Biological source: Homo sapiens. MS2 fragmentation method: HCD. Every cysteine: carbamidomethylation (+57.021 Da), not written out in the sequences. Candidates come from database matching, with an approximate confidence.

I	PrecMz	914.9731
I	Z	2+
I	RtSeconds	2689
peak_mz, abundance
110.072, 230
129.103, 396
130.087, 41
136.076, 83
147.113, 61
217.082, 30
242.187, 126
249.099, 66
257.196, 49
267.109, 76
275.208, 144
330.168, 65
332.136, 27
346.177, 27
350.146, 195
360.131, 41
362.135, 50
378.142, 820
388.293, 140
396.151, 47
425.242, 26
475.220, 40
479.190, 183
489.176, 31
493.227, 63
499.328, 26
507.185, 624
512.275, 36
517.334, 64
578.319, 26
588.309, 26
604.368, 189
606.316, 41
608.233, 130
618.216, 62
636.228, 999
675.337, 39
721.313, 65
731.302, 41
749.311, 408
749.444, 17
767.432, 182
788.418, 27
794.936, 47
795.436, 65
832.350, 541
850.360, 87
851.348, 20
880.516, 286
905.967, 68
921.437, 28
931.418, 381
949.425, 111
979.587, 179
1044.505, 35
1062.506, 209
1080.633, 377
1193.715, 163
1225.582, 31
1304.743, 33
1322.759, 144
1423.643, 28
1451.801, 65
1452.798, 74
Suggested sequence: [Gln->pyro-Glu]-QEHEELTVLYSELKK (prob. 0.99)
Molecular formula: C82H129N19O28; Calculated mass: 1827.9254 Da; Error: +3.4 ppm; Intensity explained: 96%; Protein match: Fc receptor-like protein 3 (FCRL3, Q96P31); Order taken from the database: Q1-E2
Explained peaks: 110.072 -> imm H | 129.103 -> y1-H2O | 130.087 -> y1-NH3 | 136.076 -> imm Y | 147.113 -> y1 | 217.082 -> internal SE | 242.187 -> internal LK | 249.099 -> internal EH-H2O | 257.196 -> y2-H2O | 267.109 -> internal EH | 275.208 -> y2 | 330.168 -> internal SEL | 350.146 -> a3 | 360.131 -> b3-H2O | 378.142 -> b3 | 388.293 -> y3 | 396.151 -> internal EHE | 475.220 -> b8^2 | 479.190 -> a4 | 489.176 -> b4-H2O | 493.227 -> internal LYSE | 499.328 -> y4-H2O | 507.185 -> b4 | 517.334 -> y4 | 604.368 -> y5 | 608.233 -> a5 | 618.216 -> b5-H2O | 636.228 -> b5 | 721.313 -> a6 | 731.302 -> b6-H2O | 749.311 -> b6 | 767.432 -> y6 | 794.936 -> y13^2 | 795.436 -> y13^2 13C | 832.350 -> b7-H2O | 850.360 -> b7 | 880.516 -> y7 | 905.967 -> parent-H2O^2 | 921.437 -> a8 | 931.418 -> b8-H2O | 949.425 -> b8 | 979.587 -> y8 | 1044.505 -> b9-H2O | 1062.506 -> b9 | 1080.633 -> y9 | 1193.715 -> y10 | 1225.582 -> b10 | 1304.743 -> y11-H2O | 1322.759 -> y11 | 1423.643 -> b12-H2O | 1451.801 -> y12 | 1452.798 -> y12 13C